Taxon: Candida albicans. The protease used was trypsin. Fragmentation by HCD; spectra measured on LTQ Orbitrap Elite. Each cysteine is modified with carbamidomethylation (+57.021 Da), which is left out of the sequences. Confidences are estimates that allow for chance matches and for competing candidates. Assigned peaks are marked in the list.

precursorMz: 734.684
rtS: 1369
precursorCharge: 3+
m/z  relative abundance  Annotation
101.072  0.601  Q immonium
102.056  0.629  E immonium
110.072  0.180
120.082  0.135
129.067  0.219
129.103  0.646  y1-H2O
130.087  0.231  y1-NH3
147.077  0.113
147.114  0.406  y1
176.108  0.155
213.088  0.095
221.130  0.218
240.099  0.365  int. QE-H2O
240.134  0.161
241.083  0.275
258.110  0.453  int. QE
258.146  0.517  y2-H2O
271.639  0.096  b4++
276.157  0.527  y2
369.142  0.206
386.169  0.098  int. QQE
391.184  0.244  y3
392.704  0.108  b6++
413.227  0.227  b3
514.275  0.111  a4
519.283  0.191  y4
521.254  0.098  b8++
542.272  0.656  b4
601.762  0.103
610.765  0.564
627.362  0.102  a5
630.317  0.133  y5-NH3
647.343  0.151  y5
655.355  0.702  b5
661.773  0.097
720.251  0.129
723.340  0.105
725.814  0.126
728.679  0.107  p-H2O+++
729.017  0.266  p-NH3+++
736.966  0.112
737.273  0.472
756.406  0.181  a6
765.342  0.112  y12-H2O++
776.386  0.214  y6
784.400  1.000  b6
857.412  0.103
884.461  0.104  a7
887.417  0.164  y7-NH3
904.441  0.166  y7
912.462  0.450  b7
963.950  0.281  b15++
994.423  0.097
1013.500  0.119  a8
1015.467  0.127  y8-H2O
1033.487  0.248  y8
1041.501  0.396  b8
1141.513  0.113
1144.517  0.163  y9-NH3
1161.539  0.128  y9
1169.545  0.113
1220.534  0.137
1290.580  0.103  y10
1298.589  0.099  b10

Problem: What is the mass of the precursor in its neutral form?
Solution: That works out to 2201.030 Da: (m/z − 1.00728) × 3.

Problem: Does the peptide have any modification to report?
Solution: No, none.

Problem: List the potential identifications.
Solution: RQQELEQEQEQEQKDEK
How sure: 99%

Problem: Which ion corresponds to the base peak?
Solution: Ion: b6. m/z: 784.400. Corresponds to the first 6 residues (RQQELE), charge 1+.

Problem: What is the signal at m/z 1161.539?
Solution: m/z 1161.539, ion y9, the last 9 residues (QEQEQKDEK), charge 1+.

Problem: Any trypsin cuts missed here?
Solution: No cut occurred after R1 and K14, so the count is 2.